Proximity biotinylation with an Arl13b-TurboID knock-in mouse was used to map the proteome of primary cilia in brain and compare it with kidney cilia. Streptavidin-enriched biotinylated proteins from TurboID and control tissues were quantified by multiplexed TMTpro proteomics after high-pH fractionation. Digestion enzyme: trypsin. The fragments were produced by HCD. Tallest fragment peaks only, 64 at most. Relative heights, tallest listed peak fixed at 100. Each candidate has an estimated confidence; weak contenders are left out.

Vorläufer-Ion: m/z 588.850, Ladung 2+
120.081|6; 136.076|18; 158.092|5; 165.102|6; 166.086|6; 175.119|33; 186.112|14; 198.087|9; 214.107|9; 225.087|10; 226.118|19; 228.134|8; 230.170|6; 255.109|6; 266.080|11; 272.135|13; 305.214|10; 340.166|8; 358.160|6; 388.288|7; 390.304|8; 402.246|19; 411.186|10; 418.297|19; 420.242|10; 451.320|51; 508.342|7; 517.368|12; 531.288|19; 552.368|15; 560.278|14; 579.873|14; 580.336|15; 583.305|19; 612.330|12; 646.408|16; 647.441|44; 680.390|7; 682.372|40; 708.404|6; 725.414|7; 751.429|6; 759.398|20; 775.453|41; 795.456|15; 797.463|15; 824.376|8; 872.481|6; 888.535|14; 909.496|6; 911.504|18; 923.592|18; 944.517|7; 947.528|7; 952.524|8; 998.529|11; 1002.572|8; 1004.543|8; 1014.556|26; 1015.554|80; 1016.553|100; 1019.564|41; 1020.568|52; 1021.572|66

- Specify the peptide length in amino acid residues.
  7 residues.

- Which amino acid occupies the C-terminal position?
  Arginine (R).

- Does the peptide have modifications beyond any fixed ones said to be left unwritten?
  Yes, it carries a TMTpro tag on the N-terminus.

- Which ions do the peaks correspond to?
  775.453 b4
175.119 y1
759.398 y6
531.288 y4
418.297 b1
402.246 y3
646.408 b3
580.336 parent-NH3^2
888.535 b5
272.135 y2-NH3
517.368 b2
305.214 tag ion
1002.572 b6
390.304 a1
358.160 internal VEE
158.092 y1-NH3

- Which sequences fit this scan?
  [TMTpro]-IVEEINR
Match confidence: fairly high, 85%
Runners-up: [TMTpro]-LVEEINR [very low, 10%]